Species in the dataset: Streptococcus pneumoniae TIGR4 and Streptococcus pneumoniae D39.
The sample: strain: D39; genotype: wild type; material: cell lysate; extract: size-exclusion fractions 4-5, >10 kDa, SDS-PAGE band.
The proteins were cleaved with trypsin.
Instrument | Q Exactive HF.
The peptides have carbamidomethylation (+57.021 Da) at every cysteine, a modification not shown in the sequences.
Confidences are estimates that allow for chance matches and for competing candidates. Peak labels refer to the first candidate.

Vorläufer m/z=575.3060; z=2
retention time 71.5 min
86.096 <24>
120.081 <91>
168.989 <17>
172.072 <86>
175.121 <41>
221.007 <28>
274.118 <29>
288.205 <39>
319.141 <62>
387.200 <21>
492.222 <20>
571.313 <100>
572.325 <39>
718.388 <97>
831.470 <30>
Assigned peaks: 86.096 imm(L/I); 120.081 imm(F); 172.072 b2; 175.121 y1; 288.205 y2; 319.141 b3; 571.313 y5; 718.388 y6; 831.470 y7
Suggested sequence: GNFIFPGELR [99%]
PTMs: none | Elemental formula: C54H80N14O14 | Mass error: -0.3 ppm | Explained intensity: 79% | Bonds covered: 6 of 9 | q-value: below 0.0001 | From protein: tRNA-binding domain-containing protein (SPD_1713, A0A0H2ZLZ0) | Location: 153-162 | Species: Streptococcus pneumoniae | Neutral mass: 1148.597 Da